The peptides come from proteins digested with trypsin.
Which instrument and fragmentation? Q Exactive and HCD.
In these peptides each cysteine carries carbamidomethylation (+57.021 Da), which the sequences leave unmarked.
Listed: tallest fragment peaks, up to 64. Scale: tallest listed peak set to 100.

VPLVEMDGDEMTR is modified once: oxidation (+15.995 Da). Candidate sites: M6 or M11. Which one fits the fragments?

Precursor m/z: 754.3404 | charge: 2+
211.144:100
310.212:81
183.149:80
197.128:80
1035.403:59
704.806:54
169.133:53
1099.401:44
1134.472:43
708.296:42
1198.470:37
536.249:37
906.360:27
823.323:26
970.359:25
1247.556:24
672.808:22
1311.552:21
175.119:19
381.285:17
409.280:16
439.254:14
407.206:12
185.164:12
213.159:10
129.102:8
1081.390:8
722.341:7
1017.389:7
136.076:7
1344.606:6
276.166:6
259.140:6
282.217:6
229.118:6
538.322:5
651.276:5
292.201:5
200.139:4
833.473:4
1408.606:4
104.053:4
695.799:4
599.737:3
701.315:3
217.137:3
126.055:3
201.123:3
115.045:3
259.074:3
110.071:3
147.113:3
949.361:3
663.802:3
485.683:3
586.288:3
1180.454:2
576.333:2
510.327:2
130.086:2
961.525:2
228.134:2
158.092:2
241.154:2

Fits M6, not M11: y4 at 536.249, y6 at 708.296 and y7 at 823.323. The site is M6, and the peptide is written VPLVEM[+15.9949]DGDEMTR.

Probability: 99%
Fragment ions:
104.053 imm M
158.092 y1-NH3
169.133 a2
175.119 y1
183.149 int. PL-CO
185.164 int. LV-CO
197.128 b2
201.123 int. VE-CO
211.144 int. PL
213.159 int. LV
229.118 int. VE
259.140 y2-NH3
276.166 y2
282.217 a3
292.201 b3-H2O
310.212 b3
381.285 a4
407.206 y3
409.280 b4
439.254 int. PLVE
485.683 y8²⁺
510.327 a5
536.249 y4
538.322 b5
586.288 int. PLVEM[+15.9949]
599.737 y10²⁺
651.276 y5
672.808 y12-CH4SO²⁺
695.799 y12-H2O²⁺
701.315 int. PLVEM[+15.9949]D
704.806 y12²⁺
708.296 y6
722.341 precursor-CH4SO²⁺
823.323 y7
906.360 y8-CH4SO
970.359 y8
1035.403 y9-CH4SO
1081.390 y9-H2O
1099.401 y9
1134.472 y10-CH4SO
1180.454 y10-H2O
1198.470 y10
1247.556 y11-CH4SO
1311.552 y11
1344.606 y12-CH4SO
1408.606 y12